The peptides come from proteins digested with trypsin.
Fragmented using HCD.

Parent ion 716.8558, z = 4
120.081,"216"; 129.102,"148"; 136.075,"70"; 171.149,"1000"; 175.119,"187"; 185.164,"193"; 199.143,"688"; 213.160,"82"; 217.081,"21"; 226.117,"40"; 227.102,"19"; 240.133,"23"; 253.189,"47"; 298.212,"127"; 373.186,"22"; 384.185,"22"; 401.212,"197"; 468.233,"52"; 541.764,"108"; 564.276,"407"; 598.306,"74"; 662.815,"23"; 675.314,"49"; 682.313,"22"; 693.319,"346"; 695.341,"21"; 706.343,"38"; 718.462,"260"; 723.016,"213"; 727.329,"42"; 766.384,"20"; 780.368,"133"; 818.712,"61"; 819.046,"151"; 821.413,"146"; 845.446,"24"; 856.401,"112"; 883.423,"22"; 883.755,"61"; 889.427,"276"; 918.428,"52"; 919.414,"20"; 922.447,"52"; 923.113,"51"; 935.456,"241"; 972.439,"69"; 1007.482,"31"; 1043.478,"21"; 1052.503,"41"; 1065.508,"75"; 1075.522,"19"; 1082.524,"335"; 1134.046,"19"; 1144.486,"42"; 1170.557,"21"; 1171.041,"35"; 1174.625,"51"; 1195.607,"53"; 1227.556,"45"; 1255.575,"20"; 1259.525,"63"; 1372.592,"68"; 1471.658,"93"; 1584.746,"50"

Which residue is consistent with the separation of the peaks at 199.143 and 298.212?
For a gap of 99.069, the match is valine (V), with residue mass 99.068.

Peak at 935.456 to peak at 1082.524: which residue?
The gap amounts to 147.068; the matching residue is phenylalanine (F) at residue mass 147.068.

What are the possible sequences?
VVVLDGDTRYSTFSEIFNKEYPER
How sure: high, 99%

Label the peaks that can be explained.
ion	m/z
y1+	175.119
y3+	401.212
y4+	564.276
y5+	693.319
y6+	821.413
y7+	935.456
y7++	468.233
y8+	1082.524
y8++	541.764
y9+	1195.607
y9++	598.306
y11++	706.343
y17+++	723.016
y19+++	780.368
y20++	1227.556
y20+++	818.712
y21+++	856.401
y22+++	889.427
y23+++	922.447
b2+	199.143
b3+	298.212
y3-NH3+	384.185
y5-H2O+	675.314
y7-NH3+	918.428
a2+	171.149
int VL-CO	185.164
int VL	213.160
int DT	217.081
int PE	227.102
imm. F	120.081
imm. Y	136.075
y20+++ isotope	819.046